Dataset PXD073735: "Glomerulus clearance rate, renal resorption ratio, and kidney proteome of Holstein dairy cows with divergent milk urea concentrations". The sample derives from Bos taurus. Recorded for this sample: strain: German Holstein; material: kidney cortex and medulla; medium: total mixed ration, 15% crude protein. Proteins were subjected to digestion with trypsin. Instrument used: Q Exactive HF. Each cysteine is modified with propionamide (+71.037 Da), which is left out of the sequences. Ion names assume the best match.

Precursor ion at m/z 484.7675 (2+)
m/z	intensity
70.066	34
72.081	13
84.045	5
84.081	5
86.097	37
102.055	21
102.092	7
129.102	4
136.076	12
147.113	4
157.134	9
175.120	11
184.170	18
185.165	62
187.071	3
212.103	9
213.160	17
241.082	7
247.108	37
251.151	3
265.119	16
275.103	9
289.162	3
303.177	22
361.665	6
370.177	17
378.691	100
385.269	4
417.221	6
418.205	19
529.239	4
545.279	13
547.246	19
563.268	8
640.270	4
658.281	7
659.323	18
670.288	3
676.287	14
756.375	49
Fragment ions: 175.120 [y(1)], 289.162 [y(2)], 417.221 [y(3)], 545.279 [y(4)], 659.323 [y(5)], 756.375 [y(6)], 378.691 [y(6) 2+], 213.160 [b(2)], 370.177 [y(6)-NH3 2+], 185.165 [a(2)], 212.103 [internal PN], 70.066 [Imm-P], 72.081 [Imm-V], 84.045 [Imm-Q-NH3], 86.097 [Imm-L/I]
Potential peptides:
* VIPNQQNR (very high, 99%)
Mods: none | Elemental formula: C40H69N15O13 | Theoretical neutral mass: 967.5199 Da | Precursor mass error: +0.5 ppm | Matched intensity: 60% | Backbone bonds with an ion: 6 of 7 | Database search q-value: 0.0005 | Taxon: Bos taurus | Neutral mass: 967.520 Da
Likely co-fragmented peptide: EYEEDGAR (2+), giving 303.177 [y(3)], 418.205 [y(4)], 547.246 [y(5)], 676.287 [y(6)]